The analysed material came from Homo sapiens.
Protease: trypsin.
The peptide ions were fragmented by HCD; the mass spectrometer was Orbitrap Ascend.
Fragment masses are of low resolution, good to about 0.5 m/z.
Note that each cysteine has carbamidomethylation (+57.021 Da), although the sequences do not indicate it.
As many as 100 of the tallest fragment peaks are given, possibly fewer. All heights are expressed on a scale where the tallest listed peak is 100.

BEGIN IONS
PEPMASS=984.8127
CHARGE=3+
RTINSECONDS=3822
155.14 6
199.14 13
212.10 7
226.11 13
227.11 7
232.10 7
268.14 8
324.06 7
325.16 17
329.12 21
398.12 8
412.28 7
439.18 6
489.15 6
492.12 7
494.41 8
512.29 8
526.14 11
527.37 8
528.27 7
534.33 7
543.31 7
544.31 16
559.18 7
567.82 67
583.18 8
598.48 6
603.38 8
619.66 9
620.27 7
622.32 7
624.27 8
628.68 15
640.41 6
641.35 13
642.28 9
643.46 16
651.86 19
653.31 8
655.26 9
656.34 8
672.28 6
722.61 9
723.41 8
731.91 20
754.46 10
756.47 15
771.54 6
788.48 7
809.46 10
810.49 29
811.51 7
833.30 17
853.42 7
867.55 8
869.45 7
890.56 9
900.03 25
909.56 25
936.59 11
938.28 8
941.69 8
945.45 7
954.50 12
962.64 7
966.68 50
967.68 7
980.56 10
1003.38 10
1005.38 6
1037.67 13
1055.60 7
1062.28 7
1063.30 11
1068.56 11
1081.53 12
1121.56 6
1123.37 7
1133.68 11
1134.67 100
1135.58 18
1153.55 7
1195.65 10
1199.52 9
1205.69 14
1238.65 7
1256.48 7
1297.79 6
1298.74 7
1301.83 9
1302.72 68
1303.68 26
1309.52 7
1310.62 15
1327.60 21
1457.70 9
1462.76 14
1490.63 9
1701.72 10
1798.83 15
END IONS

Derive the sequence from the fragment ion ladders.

The precursor m/z of 984.8127 at charge 3+ translates to a neutral mass of 2951.416 Da.

Series: y; read from: C-terminus; start: water plus a proton (19.018):
y 155.14: +136.12 = an open gap
y 268.14: +113.00 = L/I
y 494.41: +226.27 = a gap consistent with E + P, or L/I + L/I
y 723.41: +229.00 = a gap consistent with D + N, or K/Q + T
y 810.49: +87.08 = S
y 909.56: +99.07 = V
y 1037.67: +128.11 = K/Q
y 1134.67: +97.00 = P
y 1205.69: +71.02 = A
y 1302.72: +97.03 = P
y 1462.76: +160.04 = C(+57.02)
From the last y ion up to MH+: 1489.66 = an open gap

b series read N-terminus first; origin at a proton (1.007):
b 528.27: +527.26 = an open gap
b 853.42: +325.15 = an open gap
b 954.50: +101.08 = T
b 1068.56: +114.06 = maybe N, or G + G
b 1199.52: +130.96 = M
b 1256.48: +56.96 = G
b 1327.60: +71.12 = A
b 1490.63: +163.03 = Y

These singly charged ions give only part of the sequence: [gap 527.26][gap 325.15]T[gap 114.06]MGAYCPAP(K/Q)VS[gap 229.00][gap 226.27]L[gap 136.12]. L is written for L/I.

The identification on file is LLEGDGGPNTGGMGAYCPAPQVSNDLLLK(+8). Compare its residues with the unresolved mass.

Gap 527.26 -> LLEGD (527.259)
Gap 325.15 -> GGPN (325.139)
Gap 114.06 -> GG (114.043)
Gap 229.00 -> ND (229.070)
Gap 226.27 -> LL (226.168)
Gap 136.12 -> K(+8) (136.109)
Peptide mass: 2951.425 Da (calculated).

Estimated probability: 0.99
Fragment assignments: 155.14 is y1; 268.14 is y2; 494.41 is y4; 723.41 is y6; 810.49 is y7; 909.56 is y8; 1037.67 is y9; 1134.67 is y10; 567.82 is y10(2+); 1205.69 is y11; 603.38 is y11(2+); 1302.72 is y12; 651.86 is y12(2+); 1462.76 is y13; 731.91 is y13(2+); 528.27 is b5; 853.42 is b9; 954.50 is b10; 1068.56 is b12; 1199.52 is b13; 1256.48 is b14; 628.68 is b14(2+); 1327.60 is b15; 1490.63 is b16; 962.64 is y18-H2O(2+); 624.27 is b7-H2O; 1309.52 is b15-H2O; 1310.62 is b15-NH3; 655.26 is b15-H2O(2+); 199.14 is a2; 811.51 is y7 iso1; 1135.58 is y10 iso1; 1303.68 is y12 iso1